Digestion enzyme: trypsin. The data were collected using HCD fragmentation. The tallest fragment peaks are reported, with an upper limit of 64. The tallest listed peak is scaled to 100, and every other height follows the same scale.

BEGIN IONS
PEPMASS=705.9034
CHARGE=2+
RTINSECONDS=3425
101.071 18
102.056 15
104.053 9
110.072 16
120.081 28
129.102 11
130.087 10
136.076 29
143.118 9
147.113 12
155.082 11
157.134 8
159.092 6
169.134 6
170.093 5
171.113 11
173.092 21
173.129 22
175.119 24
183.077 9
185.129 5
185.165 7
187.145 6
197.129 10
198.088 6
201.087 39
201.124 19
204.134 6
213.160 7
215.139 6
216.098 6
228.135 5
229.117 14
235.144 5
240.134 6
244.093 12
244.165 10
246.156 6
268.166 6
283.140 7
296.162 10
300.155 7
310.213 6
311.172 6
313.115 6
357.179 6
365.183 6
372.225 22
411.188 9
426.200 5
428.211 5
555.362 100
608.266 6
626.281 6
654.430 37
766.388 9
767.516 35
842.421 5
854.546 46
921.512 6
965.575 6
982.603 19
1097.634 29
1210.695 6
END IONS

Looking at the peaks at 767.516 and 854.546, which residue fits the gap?
The gap amounts to 87.030; the matching residue is serine (S) at residue mass 87.032.

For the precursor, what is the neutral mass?
That works out to 1409.792 Da: (m/z − 1.00728) × 2.

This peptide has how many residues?
13 residues.

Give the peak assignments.
175.119 y(1); 246.156 y(2); 555.362 y(5); 654.430 y(6); 767.516 y(7); 854.546 y(8); 982.603 y(9); 1097.634 y(10); 201.087 b(2); 965.575 y(9)-NH3; 183.077 b(2)-H2O; 296.162 b(3)-H2O; 411.188 b(4)-H2O; 626.281 b(6)-H2O; 102.056 a(1); 173.092 a(2); 157.134 int. AL-CO; 169.134 int. VP-CO; 173.129 int. SL-CO; 185.129 int. AL; 185.165 int. LV-CO; 197.129 int. VP; 198.088 int. QS-H2O; 201.124 int. SL; 213.160 int. LV; 216.098 int. QS; 229.117 int. LD; 244.093 int. DQ; 300.155 int. ALD; 310.213 int. LVP; 357.179 int. LDQ; 428.211 int. ALDQ; 101.071 immonium Q

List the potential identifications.
EALDQSLVPVLAR
Conf.: near certain

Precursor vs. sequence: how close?
Theoretical m/z 705.9012; mass error +3.1 ppm.

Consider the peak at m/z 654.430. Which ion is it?
Ion: y(6). m/z: 654.430. Corresponds to the last 6 residues (VPVLAR), charge 1+.

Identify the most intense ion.
The peak at m/z 555.362 is y(5): the last 5 residues (PVLAR), charge 1+.

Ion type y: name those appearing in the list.
y1, y2, y5, y6, y7, y8, y9 and y10.